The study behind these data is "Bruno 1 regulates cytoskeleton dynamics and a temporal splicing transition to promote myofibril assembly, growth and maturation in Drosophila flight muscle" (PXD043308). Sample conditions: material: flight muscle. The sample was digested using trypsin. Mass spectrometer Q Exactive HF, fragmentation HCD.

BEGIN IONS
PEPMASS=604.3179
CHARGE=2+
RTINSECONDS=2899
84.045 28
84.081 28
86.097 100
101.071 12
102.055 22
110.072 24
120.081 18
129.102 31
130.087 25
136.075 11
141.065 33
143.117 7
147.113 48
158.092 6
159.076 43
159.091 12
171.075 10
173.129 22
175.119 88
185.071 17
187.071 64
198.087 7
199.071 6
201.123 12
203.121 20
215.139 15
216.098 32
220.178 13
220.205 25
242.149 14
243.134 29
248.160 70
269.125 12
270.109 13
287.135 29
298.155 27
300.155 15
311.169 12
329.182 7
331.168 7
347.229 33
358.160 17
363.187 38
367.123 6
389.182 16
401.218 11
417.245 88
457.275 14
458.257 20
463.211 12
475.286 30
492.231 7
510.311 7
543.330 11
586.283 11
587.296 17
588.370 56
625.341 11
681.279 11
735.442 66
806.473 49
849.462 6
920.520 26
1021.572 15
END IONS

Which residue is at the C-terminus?
It is lysine (K).

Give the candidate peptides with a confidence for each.
- GETNAFIQSIK (confidence 99%)

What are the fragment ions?
147.113 is y1, 347.229 is y3, 475.286 is y4, 588.370 is y5, 735.442 is y6, 806.473 is y7, 920.520 is y8, 1021.572 is y9, 187.071 is b2, 129.102 is y1-H2O, 130.087 is y1-NH3, 457.275 is y4-H2O, 458.257 is y4-NH3, 270.109 is b3-H2O, 159.076 is a2, 269.125 is TNA-H2O internal, 287.135 is TNA internal, 311.169 is IQS-H2O internal, 329.182 is IQS internal, 84.045 is immonium E-H2O, 84.081 is immonium K-NH3, 86.097 is immonium L/I, 101.071 is immonium Q, 102.055 is immonium E, 120.081 is immonium F

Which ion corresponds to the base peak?
mz=86.097; ion=immonium L/I; description=the immonium ion of leucine or isoleucine

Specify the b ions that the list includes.
b2.

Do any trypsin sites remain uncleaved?
The peptide contains none.

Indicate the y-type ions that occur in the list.
y1, y3, y4, y5, y6, y7, y8 and y9.